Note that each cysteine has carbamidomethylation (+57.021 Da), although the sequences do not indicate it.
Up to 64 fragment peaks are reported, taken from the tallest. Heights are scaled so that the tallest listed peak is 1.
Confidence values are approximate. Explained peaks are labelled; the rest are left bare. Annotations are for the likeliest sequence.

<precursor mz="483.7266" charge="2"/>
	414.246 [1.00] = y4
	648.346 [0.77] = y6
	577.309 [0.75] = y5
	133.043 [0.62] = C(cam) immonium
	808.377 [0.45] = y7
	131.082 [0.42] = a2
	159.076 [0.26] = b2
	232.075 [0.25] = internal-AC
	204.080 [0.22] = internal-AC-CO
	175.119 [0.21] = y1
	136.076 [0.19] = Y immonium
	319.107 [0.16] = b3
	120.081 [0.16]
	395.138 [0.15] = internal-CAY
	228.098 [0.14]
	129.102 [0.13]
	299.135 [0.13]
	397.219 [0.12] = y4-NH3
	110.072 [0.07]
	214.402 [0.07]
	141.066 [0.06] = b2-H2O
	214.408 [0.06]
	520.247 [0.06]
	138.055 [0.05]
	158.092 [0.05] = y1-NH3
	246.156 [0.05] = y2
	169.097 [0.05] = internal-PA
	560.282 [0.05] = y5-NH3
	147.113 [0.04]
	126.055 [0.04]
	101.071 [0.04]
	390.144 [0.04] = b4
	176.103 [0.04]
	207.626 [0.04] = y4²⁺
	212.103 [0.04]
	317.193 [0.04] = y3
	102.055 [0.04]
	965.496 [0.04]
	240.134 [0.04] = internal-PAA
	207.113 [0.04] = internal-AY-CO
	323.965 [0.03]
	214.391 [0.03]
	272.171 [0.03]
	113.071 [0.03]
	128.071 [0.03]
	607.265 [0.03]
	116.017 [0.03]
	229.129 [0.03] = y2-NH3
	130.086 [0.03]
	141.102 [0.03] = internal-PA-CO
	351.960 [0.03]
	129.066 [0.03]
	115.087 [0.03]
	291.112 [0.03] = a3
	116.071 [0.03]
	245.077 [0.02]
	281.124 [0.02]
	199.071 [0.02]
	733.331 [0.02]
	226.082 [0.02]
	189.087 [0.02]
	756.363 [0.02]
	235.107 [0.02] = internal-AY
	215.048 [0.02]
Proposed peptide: SACAYPAAR
ID confidence: 0.99
Close rivals: none in contention
Mods: only the fixed ones; Elemental formula: C40H63N13O13S; Calculated monoisotopic mass: 965.4389 Da; Error: -0.3 ppm; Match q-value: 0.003; Precursor neutral mass: 965.439 Da; Specificity: one end was not made by the enzyme; Order not fixed by the main ion series: S1-A2

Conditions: Sample source (organism): Nicotiana benthamiana. Experimental condition: material: leaf; extract: streptavidin-enriched biotinylated proteins; treatment: biotin labelling; method: Q Exactive HF, top7; pooled peak list. Digest: trypsin. The peak lists were processed by MaxQuant, which moves fragments of known charge to their 1+ m/z.